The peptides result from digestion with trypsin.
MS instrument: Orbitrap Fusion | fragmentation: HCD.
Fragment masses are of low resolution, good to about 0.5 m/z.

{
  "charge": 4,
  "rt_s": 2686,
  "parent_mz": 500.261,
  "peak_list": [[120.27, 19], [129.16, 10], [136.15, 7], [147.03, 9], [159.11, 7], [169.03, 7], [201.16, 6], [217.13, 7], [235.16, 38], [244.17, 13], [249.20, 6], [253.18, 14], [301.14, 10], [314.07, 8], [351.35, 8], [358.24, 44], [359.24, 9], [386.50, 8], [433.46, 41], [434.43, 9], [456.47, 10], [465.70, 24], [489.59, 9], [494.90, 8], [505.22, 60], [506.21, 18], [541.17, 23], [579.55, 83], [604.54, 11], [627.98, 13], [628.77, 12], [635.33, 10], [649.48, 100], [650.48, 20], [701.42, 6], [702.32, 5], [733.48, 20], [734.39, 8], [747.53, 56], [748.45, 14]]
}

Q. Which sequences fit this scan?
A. DFDEREHRVLPVFGGPK, probability 0.99

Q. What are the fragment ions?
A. b10++ at 649.48 | y15+++ at 579.55 | y5 at 505.22 | b12++ at 747.53 | y4 at 358.24 | b10+++ at 433.46 | a2 at 235.16 | y14+++ at 541.17 | y5 isotope at 506.21 | y5++ at 253.18 | y2 at 244.17 | y1-H2O at 129.16 | y3 at 301.14 | y1 at 147.03 | y4 isotope at 359.24 | y7++ at 351.35 | y7 at 701.42

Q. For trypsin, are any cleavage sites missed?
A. Cleavage did not occur after R5 and R8; the total is 2.

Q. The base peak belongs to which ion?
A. m/z: 649.48 | Ion: b10++ | Description: the first 10 residues (DFDEREHRVL), charge 2+

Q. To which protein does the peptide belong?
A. SR-related and CTD-associated factor 8 (Scaf8, Q6DID3), residues 1095 to 1111.